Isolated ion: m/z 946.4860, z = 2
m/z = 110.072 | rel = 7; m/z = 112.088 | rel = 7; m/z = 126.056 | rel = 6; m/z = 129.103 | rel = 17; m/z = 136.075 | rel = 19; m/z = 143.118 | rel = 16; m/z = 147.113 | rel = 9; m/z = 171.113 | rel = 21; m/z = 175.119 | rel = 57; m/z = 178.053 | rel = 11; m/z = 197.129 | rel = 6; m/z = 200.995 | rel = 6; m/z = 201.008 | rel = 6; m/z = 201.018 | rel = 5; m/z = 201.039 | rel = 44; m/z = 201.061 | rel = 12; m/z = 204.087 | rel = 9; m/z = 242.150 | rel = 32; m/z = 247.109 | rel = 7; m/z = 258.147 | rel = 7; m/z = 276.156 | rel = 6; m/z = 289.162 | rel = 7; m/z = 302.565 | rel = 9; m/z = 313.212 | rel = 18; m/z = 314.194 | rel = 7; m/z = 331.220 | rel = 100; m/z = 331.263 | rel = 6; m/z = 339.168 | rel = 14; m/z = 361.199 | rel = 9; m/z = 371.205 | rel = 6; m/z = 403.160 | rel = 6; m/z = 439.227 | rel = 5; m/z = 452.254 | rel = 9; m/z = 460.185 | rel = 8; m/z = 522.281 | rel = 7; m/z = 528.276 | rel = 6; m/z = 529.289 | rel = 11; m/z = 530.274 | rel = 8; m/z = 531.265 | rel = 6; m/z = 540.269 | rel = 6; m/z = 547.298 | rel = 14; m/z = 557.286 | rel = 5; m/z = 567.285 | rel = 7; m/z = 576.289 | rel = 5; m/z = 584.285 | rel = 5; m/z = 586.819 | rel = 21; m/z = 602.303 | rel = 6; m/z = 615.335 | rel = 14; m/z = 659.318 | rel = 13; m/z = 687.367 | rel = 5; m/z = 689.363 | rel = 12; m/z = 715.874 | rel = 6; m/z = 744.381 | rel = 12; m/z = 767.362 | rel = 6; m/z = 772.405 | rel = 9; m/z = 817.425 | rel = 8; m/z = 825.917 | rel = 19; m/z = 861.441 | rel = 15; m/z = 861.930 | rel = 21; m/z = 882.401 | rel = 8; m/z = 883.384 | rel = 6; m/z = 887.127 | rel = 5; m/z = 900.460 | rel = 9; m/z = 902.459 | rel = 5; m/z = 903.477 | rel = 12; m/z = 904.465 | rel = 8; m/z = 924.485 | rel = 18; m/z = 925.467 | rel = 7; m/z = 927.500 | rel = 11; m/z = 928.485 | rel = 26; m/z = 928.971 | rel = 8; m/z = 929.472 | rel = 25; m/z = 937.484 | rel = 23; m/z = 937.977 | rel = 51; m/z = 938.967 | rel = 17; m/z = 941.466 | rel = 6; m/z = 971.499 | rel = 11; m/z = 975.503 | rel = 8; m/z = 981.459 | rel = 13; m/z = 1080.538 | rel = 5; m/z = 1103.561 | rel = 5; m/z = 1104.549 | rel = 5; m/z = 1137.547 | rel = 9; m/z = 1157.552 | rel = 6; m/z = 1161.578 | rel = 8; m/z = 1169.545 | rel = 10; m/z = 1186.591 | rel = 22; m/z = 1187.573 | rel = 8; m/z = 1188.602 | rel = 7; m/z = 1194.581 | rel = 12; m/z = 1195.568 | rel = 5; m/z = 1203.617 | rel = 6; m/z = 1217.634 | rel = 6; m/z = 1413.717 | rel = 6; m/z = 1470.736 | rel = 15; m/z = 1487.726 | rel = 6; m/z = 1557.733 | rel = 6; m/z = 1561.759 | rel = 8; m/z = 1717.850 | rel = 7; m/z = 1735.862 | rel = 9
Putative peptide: AVAYGGGISQAQIETDRR - very strong, 99%
Calculated mass: 1890.9548 Da
Error: +1.4 ppm
Bonds covered: 13 of 17
Observed mass: 1890.957 Da
Stretches of unproven order: A1-V2, S9-Q10, I13-E14, T15-D16
Annotated peaks: {"imm(R-NH3)": 112.088, "imm(Y)": 136.075, "a2+": 143.118, "b2+": 171.113, "y1+": 175.119, "b3+": 242.150, "int. GIS": 258.147, "y2-H2O+": 313.212, "y2-NH3+": 314.194, "y2+": 331.220, "y4-H2O+": 529.289, "y4-NH3+": 530.274, "y4+": 547.298, "b7+": 576.289, "y10++": 602.303, "y5-NH3+": 659.318, "y12++": 687.367, "b8+": 689.363, "y13++": 715.874, "y14++": 744.381, "y6-NH3+": 772.405, "y15++": 825.917, "y16++": 861.441, "y7-NH3+": 900.460, "y17-NH3++": 902.459, "b10+": 904.465, "p-H2O++": 937.484, "p-NH3++": 937.977, "y8-NH3+": 971.499, "b11+": 975.503, "b12+": 1103.561, "y10-NH3+": 1186.591, "y10+": 1203.617, "y13-NH3+": 1413.717, "y14-NH3+": 1470.736, "b16+": 1561.759, "b17+": 1717.850}

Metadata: Biological source: Tenebrio molitor. Gonad proteins digested to peptides; EASY-nLC 1200 with C18 trap and 15 cm analytical column, 120-min gradient, Q Exactive HF, data-dependent acquisition. Sample conditions: material: ovary; time: 1 days post-eclosion. The proteins had been digested by trypsin. The measurements used Q Exactive HF as the mass spectrometer and HCD for fragmentation.